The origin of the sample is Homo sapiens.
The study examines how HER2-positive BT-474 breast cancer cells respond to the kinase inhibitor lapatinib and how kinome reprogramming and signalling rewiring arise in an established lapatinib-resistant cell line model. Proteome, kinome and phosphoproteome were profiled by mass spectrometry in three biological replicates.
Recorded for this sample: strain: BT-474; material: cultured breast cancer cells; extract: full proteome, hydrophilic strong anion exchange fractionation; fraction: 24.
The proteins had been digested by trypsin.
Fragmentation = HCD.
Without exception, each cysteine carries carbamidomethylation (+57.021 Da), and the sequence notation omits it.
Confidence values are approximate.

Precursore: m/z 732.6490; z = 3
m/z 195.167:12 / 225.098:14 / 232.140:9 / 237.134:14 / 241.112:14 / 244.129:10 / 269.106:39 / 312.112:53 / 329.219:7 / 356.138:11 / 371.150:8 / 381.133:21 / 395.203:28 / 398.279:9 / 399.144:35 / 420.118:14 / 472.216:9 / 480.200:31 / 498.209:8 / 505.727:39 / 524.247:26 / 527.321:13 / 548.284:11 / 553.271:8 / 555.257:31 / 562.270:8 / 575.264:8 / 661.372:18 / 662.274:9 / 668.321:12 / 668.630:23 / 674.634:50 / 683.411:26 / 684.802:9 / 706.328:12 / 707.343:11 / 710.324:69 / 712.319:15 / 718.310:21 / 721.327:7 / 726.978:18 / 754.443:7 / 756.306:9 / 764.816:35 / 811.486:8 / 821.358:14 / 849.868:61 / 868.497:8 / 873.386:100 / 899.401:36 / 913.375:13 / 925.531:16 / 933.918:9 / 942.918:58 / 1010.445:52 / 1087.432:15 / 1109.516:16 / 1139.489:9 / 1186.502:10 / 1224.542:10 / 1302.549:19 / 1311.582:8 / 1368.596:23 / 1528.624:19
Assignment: [Carbamyl]-MHSVGICGSDVHYWEYGR
Assignment confidence: 0.99
Competing matches: none
Mods: carbamylation on the N-terminus; Monoisotopic mass: 2194.9313 Da; Matched intensity: 72%; Species: Homo sapiens; Observed mass: 2194.925 Da; Residues the ladder does not order: G17-R18
Explained peaks: 873.386 is y(6); 710.324 is y(5); 849.868 is y(14)^2+; 942.918 is y(16)^2+; 312.112 is b(2); 1010.445 is y(7); 674.634 is y(17)^3+; 505.727 is y(7)^2+; 899.401 is y(15)^2+; 764.816 is y(12)^2+; 399.144 is b(3); 480.200 is b(4)-18; 555.257 is y(8)^2+; 395.203 is y(3); 524.247 is y(4); 1368.596 is y(11); 381.133 is b(3)-18; 1528.624 is y(12); 726.978 is precursor-17^3+; 1109.516 is y(8); 1087.432 is b(10); 821.358 is y(13)^2+; 237.134 is internal-VH; 420.118 is internal-CGSD; 225.098 is internal-HS; 668.321 is b(6); 1186.502 is b(11); 1224.542 is y(9); 244.129 is internal-SVG; 933.918 is y(16)-18^2+; 232.140 is y(2); 684.802 is y(11)^2+; 756.306 is y(12)-17^2+; 1311.582 is y(10); 498.209 is b(4); 371.150 is a(3)